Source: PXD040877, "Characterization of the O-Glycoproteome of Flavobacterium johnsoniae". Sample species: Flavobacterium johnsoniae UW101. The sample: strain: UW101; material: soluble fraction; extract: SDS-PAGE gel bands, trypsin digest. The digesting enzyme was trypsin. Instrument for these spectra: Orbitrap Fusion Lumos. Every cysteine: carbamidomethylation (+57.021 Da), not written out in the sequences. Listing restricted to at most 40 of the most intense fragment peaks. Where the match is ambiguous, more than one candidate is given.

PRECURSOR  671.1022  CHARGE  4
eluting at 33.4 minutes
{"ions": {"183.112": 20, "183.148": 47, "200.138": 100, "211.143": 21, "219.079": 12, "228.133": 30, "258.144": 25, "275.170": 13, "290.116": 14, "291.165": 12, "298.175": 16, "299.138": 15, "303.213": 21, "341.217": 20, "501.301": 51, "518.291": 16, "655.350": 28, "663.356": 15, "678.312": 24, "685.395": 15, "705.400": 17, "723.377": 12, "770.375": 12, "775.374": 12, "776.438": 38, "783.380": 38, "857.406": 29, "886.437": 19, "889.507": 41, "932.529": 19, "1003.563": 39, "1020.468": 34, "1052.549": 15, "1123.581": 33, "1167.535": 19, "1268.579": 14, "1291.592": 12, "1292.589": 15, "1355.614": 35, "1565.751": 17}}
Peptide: NLIINHGVAAIPISTFYSDHKDQK - 99%
Mods: none; Chemical formula: C121H189N33O36; Mass error: -6.6 ppm; Intensity explained: 62%; Cleavages seen: 15 of 23; Order taken from the database: N1-L2, I4-H6, G7-A9, P12-I13, K21-D22, Q23-K24
Fragment matches: 183.148 internal-IP-28, 200.138 a2, 211.143 internal-IP, 228.133 b2, 258.144 y2-17, 275.170 y2, 298.175 internal-PIS, 341.217 b3, 518.291 y4, 655.350 y5, 678.312 y11(2+), 705.400 b6, 770.375 y6, 783.380 y13(2+), 857.406 y7, 932.529 b9, 1003.563 b10, 1020.468 y8, 1167.535 y9, 1268.579 y10, 1355.614 y11, 1565.751 y13